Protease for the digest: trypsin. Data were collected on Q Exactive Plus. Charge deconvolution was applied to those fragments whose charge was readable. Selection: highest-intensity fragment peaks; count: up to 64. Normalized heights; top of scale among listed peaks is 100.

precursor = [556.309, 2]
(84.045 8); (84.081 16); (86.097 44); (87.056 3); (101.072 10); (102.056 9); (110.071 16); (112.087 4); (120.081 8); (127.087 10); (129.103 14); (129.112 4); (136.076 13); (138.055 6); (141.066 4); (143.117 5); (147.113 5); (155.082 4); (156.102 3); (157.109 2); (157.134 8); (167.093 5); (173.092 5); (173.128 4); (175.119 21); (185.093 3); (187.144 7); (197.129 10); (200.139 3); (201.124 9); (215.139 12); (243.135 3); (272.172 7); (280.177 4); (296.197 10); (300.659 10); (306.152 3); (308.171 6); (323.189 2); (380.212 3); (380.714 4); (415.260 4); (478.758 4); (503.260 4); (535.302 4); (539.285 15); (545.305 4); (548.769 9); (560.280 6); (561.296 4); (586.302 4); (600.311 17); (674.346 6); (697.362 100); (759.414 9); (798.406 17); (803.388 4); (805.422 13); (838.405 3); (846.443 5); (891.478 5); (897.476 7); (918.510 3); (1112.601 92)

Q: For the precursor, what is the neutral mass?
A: 1110.603 Da, where the mass equals 2 times (m/z − 1.00728).

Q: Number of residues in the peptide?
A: It contains 11 residues.

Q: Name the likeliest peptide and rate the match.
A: LTVTPPPSSGR [99%]

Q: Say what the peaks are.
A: 86.097 -> immonium L/I, 112.087 -> immonium R-NH3, 129.112 -> immonium R, 157.109 -> y1-H2O, 175.119 -> y1, 187.144 -> a2, 197.129 -> b2-H2O, 215.139 -> b2, 296.197 -> b3-H2O, 300.659 -> y6++, 415.260 -> b4, 503.260 -> y5, 600.311 -> y6, 697.362 -> y7, 798.406 -> y8, 897.476 -> y9

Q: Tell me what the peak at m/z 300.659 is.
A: m/z 300.659, ion y6++, the last 6 residues (PPSSGR), charge 2+.

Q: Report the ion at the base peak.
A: m/z 697.362 is due to y7, that is, the last 7 residues (PPPSSGR), charge 1+.